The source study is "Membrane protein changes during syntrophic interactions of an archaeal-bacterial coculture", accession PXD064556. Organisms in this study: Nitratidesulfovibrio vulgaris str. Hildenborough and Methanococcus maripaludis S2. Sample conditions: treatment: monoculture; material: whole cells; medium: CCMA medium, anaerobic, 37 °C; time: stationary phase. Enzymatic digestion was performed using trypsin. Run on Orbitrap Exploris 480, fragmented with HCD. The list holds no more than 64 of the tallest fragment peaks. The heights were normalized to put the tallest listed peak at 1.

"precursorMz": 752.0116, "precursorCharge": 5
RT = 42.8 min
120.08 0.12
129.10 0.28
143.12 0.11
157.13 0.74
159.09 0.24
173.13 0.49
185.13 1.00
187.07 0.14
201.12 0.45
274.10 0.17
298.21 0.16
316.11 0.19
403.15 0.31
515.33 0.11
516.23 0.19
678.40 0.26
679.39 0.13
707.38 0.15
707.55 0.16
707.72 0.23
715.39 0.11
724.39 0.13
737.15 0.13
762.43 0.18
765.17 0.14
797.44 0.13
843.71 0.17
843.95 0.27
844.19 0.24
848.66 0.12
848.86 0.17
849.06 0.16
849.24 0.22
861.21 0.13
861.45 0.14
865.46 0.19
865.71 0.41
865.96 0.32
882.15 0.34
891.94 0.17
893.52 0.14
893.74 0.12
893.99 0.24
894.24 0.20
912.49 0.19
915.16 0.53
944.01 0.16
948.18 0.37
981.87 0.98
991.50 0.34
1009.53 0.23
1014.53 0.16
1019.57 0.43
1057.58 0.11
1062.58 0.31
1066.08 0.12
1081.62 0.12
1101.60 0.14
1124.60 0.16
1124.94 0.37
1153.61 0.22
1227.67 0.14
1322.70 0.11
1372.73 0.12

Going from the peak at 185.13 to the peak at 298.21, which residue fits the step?
The step is 113.08; leucine or isoleucine (L/I) has residue mass 113.08 and matches it.

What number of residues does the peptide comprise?
33 residues in total.

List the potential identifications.
1. LALSGEEITVVNAEKAIMTGNKEYIFQKYVQLR (almost certain)

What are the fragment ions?
imm. F at 120.08, a2 at 157.13, int(LS-CO) at 173.13, b2 at 185.13, int(GE) at 187.07, int(LS) at 201.12, int(SGE) at 274.10, b3 at 298.21, int(GEE) at 316.11, int(SGEE) at 403.15, y4 at 515.33, y5 at 678.40, y10^2 at 679.39, y22^3 at 882.15, y23^3 at 915.16, y15^2 at 944.01, y24^3 at 948.18, y25^3 at 981.87, y16^2 at 1009.53, b20^2 at 1014.53, y26^3 at 1019.57, y17-NH3^2 at 1057.58, y27^3 at 1062.58, y17^2 at 1066.08, y8 at 1081.62, y18^2 at 1101.60, y29^3 at 1124.60, y29^3 iso1 at 1124.94, y30^3 at 1153.61, y22^2 at 1322.70

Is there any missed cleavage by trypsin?
The number of missed sites is 3: after K15, K22 and K28.